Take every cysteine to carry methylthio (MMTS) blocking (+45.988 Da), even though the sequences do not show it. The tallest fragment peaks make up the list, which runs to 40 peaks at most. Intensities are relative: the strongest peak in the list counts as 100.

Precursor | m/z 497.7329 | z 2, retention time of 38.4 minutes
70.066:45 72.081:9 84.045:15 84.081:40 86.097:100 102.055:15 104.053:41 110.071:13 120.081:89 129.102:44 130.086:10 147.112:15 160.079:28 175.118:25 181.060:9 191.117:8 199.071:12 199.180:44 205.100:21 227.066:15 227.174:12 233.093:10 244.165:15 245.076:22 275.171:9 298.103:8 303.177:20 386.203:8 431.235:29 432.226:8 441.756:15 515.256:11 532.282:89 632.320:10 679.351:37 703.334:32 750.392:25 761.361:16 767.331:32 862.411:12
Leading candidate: EDAFTQQR
Confidence: 99%
Mods: none
Precursor mass error: -0.3 ppm
Matched intensity: 39%
Bonds covered: 6 of 7
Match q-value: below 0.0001
Protein: Phospholipid-transporting ATPase accessory subunit LEM3 (LEM3, P42838)
Taxon: Saccharomyces cerevisiae
Precursor neutral mass: 993.451 Da
Residues the ladder does not order: E1-D2
Matched peaks:
y1: 175.118
y2: 303.177
y3: 431.235
y4: 532.282
y5: 679.351
y6: 750.392
b2: 245.076
y4-NH3: 515.256
b2-H2O: 227.066
b3-H2O: 298.103
a1: 102.055
Imm-E-H2O: 84.045
Imm-F: 120.081

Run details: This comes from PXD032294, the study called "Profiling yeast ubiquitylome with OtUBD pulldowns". The analysed material came from Saccharomyces cerevisiae. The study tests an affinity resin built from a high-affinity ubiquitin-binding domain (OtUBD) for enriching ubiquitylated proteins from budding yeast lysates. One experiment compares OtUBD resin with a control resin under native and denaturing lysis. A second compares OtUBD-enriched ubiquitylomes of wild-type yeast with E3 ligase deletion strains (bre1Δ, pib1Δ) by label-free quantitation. Sample conditions: material: whole cell lysate, affinity pulldown eluate; medium: YPD; time: mid-exponential phase. The proteins had been digested by trypsin. The instrument in this experiment was Q Exactive.